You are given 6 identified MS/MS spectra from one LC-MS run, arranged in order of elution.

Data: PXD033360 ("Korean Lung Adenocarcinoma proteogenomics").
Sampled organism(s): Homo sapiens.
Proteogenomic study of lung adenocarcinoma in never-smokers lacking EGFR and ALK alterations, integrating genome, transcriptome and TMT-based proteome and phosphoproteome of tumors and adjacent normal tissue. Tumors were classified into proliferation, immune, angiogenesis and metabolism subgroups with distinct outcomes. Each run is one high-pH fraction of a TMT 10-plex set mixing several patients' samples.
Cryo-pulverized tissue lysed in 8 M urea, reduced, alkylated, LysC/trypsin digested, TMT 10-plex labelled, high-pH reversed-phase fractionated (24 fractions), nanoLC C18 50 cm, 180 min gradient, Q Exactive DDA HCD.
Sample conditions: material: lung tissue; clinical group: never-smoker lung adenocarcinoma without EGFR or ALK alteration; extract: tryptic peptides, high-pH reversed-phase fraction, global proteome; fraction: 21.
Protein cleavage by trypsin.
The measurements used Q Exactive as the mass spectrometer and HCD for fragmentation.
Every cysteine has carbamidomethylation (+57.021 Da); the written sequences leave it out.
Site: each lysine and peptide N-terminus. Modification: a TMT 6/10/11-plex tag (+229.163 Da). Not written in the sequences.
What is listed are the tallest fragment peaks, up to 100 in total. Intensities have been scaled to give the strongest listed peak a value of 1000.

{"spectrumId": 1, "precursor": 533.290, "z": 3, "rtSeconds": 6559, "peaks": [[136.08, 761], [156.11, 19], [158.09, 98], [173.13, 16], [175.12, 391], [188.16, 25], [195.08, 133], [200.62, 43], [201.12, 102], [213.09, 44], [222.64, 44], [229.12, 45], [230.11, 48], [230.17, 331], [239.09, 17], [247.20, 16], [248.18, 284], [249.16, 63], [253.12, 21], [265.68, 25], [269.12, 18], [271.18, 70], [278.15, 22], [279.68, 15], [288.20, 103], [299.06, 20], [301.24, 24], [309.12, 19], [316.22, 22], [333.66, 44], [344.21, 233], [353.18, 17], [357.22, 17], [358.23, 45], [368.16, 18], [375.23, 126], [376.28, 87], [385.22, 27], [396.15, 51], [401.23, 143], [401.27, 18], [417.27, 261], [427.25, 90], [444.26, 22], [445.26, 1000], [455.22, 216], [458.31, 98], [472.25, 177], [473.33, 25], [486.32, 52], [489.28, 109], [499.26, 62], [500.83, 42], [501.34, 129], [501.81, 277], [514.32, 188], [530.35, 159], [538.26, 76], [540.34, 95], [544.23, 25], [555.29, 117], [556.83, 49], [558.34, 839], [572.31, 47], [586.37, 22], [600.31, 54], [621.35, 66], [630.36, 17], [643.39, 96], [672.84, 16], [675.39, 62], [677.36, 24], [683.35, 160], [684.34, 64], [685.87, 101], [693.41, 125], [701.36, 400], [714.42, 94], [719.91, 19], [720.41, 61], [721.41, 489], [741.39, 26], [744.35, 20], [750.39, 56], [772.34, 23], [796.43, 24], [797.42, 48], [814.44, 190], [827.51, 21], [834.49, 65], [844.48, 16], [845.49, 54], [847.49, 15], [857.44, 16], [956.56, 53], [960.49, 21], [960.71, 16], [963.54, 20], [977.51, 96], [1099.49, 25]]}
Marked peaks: y1+ 175.12; y2+ 288.20; y3+ 375.23; y4+ 489.28; b1+ 344.21; b2+ 445.26; b3+ 558.34; b4+ 721.41; b5+ 834.49; y1-NH3+ 158.09; y2-NH3+ 271.18; y3-H2O+ 357.22; y4-NH3+ 472.25; y5-CH4SO+ 572.31; b2-H2O+ 427.25; b3-H2O+ 540.34; a1+ 316.22; a2+ 417.27; a3+ 530.35; a4+ 693.41; internal SL-CO 173.13; internal SL 201.12; imm. Y 136.08; intact tag 230.17
Potential peptides:
* NTLYLQM(ox)NSLR (confidence 98%)
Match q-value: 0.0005
Observed mass: 1596.848 Da

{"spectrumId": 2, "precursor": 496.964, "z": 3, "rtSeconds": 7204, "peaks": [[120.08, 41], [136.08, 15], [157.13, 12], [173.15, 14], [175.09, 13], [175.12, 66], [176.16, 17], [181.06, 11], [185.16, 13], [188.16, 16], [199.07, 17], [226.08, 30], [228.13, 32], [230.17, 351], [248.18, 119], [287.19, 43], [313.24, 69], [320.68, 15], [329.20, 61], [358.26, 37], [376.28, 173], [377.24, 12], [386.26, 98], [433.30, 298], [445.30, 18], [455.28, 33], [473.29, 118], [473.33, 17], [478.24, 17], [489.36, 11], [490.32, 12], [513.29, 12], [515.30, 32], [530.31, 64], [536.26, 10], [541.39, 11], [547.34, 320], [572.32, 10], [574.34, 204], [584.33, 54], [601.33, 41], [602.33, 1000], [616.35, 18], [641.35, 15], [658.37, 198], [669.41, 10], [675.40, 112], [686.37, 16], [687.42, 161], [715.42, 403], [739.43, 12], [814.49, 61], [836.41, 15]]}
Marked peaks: y1+ 376.28; y2+ 433.30; y3+ 547.34; y4+ 675.40; b1+ 287.19; b2+ 386.26; b3+ 473.29; b4+ 602.33; b5+ 715.42; b6+ 814.49; y3-NH3+ 530.31; y4-NH3+ 658.37; b3-H2O+ 455.28; b4-H2O+ 584.33; a2+ 358.26; a3+ 445.30; a4+ 574.34; a5+ 687.42; internal VQ 228.13; intact tag 230.17
Potential peptides:
* GVSEIVQNGK (confidence 99%)
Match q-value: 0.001
Observed mass: 1487.870 Da

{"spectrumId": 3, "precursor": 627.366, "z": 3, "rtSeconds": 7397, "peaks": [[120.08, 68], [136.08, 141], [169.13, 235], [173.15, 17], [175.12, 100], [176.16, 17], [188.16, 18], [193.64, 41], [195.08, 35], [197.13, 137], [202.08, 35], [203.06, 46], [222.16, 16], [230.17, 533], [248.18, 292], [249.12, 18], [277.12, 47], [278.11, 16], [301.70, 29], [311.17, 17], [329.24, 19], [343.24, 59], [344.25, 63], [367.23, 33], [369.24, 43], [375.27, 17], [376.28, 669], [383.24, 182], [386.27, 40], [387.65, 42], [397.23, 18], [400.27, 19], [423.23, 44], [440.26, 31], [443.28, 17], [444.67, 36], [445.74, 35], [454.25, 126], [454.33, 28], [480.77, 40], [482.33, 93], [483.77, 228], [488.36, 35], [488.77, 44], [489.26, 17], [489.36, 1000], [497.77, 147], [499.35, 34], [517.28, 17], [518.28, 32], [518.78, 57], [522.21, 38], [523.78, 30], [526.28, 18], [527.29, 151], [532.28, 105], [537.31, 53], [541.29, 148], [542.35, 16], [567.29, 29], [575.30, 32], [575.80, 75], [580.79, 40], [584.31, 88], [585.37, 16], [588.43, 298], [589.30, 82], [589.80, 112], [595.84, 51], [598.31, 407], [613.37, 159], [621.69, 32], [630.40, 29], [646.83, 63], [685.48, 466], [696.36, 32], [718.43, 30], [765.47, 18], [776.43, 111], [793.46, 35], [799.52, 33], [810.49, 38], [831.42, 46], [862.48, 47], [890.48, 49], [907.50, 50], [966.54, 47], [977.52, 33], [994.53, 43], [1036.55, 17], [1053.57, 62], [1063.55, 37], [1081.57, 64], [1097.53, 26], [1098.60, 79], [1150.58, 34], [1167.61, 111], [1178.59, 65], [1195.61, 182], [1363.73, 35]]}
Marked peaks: y1+ 376.28; y2+ 489.36; y3+ 588.43; y4+ 685.48; y4++ 343.24; y5+ 799.52; b1+ 386.27; b1++ 193.64; b3+ 630.40; b4+ 793.46; b4++ 397.23; b5+ 907.50; b5++ 454.25; b6+ 994.53; b6++ 497.77; b7+ 1081.57; b7++ 541.29; b8+ 1195.61; b8++ 598.31; b9++ 646.83; y10-H2O+ 1363.73; b2-NH3+ 482.33; b3-NH3+ 613.37; b4-NH3+ 776.43; b5-NH3+ 890.48; b5-NH3++ 445.74; b6-H2O++ 488.77; b6-NH3++ 489.26; b7-H2O+ 1063.55; b7-H2O++ 532.28; b8-NH3+ 1178.59; b8-H2O++ 589.30; b8-NH3++ 589.80; a4+ 765.47; a6+ 966.54; a7+ 1053.57; a8+ 1167.61; parent-NH3+++ 621.69; internal PV-CO 169.13; internal PV 197.13; internal NS 202.08; internal YN 278.11; internal NPV 311.17; imm. Y 136.08; intact tag 230.17
Potential peptides:
* RLMYNSSNPVLK (confidence 99%)
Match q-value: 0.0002
Observed mass: 1879.076 Da

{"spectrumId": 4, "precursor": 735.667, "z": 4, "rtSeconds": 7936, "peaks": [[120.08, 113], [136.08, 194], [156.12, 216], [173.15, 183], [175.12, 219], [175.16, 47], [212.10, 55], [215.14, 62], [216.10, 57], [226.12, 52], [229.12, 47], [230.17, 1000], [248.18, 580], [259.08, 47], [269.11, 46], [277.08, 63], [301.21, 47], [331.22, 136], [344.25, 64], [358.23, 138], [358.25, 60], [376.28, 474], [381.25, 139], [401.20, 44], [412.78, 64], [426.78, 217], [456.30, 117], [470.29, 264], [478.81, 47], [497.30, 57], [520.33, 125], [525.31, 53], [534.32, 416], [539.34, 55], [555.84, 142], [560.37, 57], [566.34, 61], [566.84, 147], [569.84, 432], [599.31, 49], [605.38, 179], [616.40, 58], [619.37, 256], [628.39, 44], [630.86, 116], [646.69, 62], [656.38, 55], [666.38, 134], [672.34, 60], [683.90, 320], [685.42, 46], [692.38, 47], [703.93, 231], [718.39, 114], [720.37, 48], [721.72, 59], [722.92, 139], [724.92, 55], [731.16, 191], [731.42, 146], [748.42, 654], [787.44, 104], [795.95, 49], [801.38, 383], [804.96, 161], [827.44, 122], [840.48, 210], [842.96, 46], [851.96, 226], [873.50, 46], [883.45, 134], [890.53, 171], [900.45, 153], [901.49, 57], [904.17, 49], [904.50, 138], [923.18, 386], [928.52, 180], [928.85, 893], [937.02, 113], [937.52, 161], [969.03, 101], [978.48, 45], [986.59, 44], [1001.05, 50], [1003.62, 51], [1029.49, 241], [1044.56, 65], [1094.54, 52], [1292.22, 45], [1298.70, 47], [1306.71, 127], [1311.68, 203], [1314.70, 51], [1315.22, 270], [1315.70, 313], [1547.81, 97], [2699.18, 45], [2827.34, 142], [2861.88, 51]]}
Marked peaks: y1+ 175.12; y4++ 381.25; y5+ 890.53; y6+ 1003.62; y7++ 566.34; y8++ 630.86; y9++ 666.38; y10++ 722.92; y11++ 787.44; y12++ 851.96; y13++ 901.49; y14++ 937.02; y15++ 1001.05; y16++ 1044.56; b1+ 358.23; b2++ 358.25; b3++ 426.78; b4++ 470.29; b5++ 534.32; b6++ 569.84; b7++ 619.37; b8++ 683.90; b9++ 748.42; b10++ 804.96; b11++ 840.48; b13++ 969.03; y3-NH3+ 616.40; y5-NH3+ 873.50; y6-NH3+ 986.59; y12-H2O++ 842.96; b5-H2O++ 525.31; b10-H2O++ 795.95; parent-H2O++++ 731.16; parent-NH3++++ 731.42; intact tag 230.17; y14++ isotope 937.52
Potential peptides:
* QKHSQAVEELAEQLEQTKR (confidence 99%)
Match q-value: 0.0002
Observed mass: 2938.639 Da

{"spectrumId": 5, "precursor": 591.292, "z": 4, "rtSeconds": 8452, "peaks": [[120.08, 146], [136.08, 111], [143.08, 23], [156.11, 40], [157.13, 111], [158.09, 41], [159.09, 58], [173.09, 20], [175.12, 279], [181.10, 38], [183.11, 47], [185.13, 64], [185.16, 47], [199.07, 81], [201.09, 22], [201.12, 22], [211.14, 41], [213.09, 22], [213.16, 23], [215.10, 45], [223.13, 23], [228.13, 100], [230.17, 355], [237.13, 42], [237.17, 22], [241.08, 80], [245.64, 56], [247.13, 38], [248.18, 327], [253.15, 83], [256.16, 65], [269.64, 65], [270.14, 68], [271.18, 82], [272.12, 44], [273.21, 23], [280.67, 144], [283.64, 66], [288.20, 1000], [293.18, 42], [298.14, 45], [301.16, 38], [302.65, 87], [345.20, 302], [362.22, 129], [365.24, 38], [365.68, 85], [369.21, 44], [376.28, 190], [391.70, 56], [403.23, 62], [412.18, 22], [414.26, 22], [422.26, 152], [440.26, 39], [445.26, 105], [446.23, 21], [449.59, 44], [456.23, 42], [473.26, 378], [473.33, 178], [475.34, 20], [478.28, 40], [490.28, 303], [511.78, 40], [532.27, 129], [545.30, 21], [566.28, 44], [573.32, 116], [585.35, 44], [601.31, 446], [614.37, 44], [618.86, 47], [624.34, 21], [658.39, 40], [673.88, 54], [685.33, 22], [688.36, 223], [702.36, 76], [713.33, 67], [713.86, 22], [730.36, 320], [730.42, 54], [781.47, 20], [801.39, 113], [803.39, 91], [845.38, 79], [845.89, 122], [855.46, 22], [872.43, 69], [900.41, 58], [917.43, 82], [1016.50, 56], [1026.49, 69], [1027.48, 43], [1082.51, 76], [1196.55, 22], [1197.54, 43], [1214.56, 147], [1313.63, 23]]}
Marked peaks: y1+ 175.12; y2+ 288.20; y3+ 403.23; y4+ 532.27; y6+ 688.36; y7+ 803.39; y8+ 917.43; y9+ 1016.50; b1+ 345.20; b2+ 473.26; b3+ 601.31; b4+ 730.36; b5+ 801.39; b6+ 872.43; y1-NH3+ 158.09; y2-NH3+ 271.18; y8-NH3+ 900.41; y11-CH4SO+ 1214.56; y12-CH4SO+ 1313.63; b2-NH3+ 456.23; b4-NH3+ 713.33; a2+ 445.26; a3+ 573.32; a4+ 702.36; internal AA 143.08; internal AL-CO 157.13; internal EA-CO 173.09; internal AL 185.13; internal LV-CO 185.16; internal EA 201.09; internal LV 213.16; internal VD 215.10; internal AAL 256.16; internal EAA 272.12; intact tag 230.17
Potential peptides:
* DQQEAALVDM(ox)VNDGVEDLR (confidence 99%)
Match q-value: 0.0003
Observed mass: 2361.139 Da

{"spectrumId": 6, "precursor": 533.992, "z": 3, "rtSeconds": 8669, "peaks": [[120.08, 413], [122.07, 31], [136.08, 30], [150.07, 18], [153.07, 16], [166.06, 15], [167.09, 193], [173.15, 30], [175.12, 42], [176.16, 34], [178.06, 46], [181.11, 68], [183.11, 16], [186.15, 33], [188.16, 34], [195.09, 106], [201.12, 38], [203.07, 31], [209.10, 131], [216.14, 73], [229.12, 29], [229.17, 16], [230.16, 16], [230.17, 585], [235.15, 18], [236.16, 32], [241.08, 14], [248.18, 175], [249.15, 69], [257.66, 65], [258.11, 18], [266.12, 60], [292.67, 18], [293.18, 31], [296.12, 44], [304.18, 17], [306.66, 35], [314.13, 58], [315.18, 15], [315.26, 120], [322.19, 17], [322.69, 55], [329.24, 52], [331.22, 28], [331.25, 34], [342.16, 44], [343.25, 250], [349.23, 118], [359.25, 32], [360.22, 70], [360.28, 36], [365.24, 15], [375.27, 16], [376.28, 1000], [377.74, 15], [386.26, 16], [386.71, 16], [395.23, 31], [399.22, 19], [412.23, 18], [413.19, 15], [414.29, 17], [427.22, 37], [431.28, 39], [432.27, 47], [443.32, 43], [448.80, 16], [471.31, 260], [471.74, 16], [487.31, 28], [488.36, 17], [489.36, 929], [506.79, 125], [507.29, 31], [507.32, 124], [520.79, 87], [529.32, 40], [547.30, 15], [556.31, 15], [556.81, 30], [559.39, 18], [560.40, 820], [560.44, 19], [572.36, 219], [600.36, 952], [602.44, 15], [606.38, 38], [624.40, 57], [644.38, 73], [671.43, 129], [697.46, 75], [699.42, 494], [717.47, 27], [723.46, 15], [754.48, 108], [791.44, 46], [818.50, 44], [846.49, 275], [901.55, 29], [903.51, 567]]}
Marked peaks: y1+ 376.28; y2+ 489.36; y3+ 560.40; y4+ 697.46; y4++ 349.23; y5+ 754.48; y5++ 377.74; y6+ 901.55; b1+ 343.25; b2+ 471.31; b3+ 600.36; b4+ 699.42; b5+ 846.49; b6+ 903.51; b7++ 520.79; b8++ 556.31; y1-NH3+ 359.25; b8-H2O++ 547.30; a1+ 315.26; a2+ 443.32; a3+ 572.36; a4+ 671.43; a5+ 818.50; internal GH-CO 167.09; internal HA-CO 181.11; internal GH 195.09; internal EV-CO 201.12; internal HA 209.10; internal EV 229.12; internal QE 258.11; internal GHA 266.12; internal HAI 322.19; internal FGH 342.16; internal FGHA 413.19; imm. F 120.08; intact tag 230.17
Potential peptides:
* LQEVFGHAIK (confidence 99%)
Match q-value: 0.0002
Observed mass: 1598.954 Da